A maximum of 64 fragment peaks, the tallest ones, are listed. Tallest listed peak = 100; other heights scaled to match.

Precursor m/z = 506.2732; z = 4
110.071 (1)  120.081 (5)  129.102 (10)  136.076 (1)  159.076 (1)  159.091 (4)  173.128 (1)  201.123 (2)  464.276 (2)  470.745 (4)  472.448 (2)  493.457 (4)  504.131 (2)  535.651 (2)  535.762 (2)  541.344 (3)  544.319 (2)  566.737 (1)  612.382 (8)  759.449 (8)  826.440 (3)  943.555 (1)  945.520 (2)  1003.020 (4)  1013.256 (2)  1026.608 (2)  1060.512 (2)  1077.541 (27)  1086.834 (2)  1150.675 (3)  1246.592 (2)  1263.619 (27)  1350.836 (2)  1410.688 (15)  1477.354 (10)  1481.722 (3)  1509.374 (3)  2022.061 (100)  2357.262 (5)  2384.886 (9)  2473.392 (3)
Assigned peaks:
mz,ion
826.44,y6
470.75,y7++ +N
1077.54,y8 +H
1263.62,y9 +W
1410.69,y10 +F
1481.72,y11 +A
541.34,b5
612.38,b6 +A
759.45,b7 +F
945.52,b8 +W
1060.51,y8-NH3
1246.59,y9-NH3
2022.06,precursor
110.07,immonium H
120.08,immonium F
159.09,immonium W
Peptide call: LRVTAAFWHNPRNHFR [90%]
PTMs: none
Theoretical neutral mass: 2021.0609 Da
Explained intensity: 73%
Backbone bonds with an ion: 6 of 15
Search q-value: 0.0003

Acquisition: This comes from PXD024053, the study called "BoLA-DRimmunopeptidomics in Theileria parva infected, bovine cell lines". Sample: Bos taurus. Enzyme field: none; sample not digested.